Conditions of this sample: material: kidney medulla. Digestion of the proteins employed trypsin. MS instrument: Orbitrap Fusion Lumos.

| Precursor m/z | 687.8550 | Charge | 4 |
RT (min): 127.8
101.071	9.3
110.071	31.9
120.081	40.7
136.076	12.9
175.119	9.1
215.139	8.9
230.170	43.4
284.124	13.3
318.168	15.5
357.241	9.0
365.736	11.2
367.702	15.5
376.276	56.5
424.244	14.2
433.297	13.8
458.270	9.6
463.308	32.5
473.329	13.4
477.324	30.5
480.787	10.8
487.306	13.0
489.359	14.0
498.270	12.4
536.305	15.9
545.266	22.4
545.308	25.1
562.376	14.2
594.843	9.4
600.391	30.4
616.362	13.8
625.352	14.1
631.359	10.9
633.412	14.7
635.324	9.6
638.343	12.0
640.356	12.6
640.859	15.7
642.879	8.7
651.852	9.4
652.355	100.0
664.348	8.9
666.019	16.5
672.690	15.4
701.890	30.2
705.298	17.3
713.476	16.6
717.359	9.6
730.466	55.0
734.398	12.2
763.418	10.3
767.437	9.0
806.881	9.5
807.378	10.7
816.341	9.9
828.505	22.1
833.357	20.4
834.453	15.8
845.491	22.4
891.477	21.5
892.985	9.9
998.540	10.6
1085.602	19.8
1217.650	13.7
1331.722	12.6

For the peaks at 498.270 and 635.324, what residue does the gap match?
A difference of 137.054 is observed; it matches histidine (H), residue mass 137.059.

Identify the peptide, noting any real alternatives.
(tmt)-MHHVLLEVDVLEGTLQC(cam)PESGR
How sure: 99%

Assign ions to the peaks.
175.119  y1
545.266  y5
705.298  y6
833.357  y7
498.270  b2
635.324  b3
318.168  b3²⁺
734.398  b4
367.702  b4²⁺
424.244  b5²⁺
480.787  b6²⁺
545.308  b7²⁺
594.843  b8²⁺
652.355  b9²⁺
701.890  b10²⁺
536.305  b7-H2O²⁺
892.985  b14-H2O²⁺
101.071  imm. Q
110.071  imm. H
230.170  intact tag
Probably mixed in: (tmt)-GSLLIDSSTIDPAVSK(tmt), charge 3, m/z 687.73; its peaks: y1 376.276, y2 463.308, b3 487.306, y3 562.376, b4 600.391, y4 633.412, b5 713.476, y5 730.466, b6 828.505, y6 845.491, b11 1331.722